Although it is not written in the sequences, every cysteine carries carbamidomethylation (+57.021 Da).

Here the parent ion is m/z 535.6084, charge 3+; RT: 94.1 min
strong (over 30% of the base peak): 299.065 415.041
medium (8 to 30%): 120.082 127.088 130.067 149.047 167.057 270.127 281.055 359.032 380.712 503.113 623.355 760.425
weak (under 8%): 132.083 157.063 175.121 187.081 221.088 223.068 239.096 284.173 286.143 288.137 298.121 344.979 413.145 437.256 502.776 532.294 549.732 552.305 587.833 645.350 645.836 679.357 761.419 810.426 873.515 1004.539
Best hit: EWDAVMLHSFTLR
Certainty: 99%
Also possible: none close
Elemental formula: C73H109N19O20S
Mass error: +13.5 ppm
Share of listed intensity explained: 27%
Protein's organism: Homo sapiens
Stretches of unproven order: E1-W2, S9-L12
Fragment annotation:
ion	m/z
y1 +R	175.121
y5	623.355
y6 +H	760.425
y6 2+	380.712
y7 +L	873.515
y7 2+	437.256
y8 +M	1004.539
y8 2+	502.776
y9 2+ +V	552.305
y10 2+ +A	587.833
y11 2+ +D	645.350
b2-H2O	298.121
b3-H2O	413.145
a2	288.137
internal-DAV	286.143
imm. F	120.082

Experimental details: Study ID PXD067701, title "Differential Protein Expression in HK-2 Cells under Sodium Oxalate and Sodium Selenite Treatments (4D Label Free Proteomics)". The sample comes from Homo sapiens. Recorded for this sample: strain: HK-2; material: cells; treatment: sodium oxalate. Proteins were proteolysed with trypsin. MS/MS on Q Exactive, fragmentation by HCD.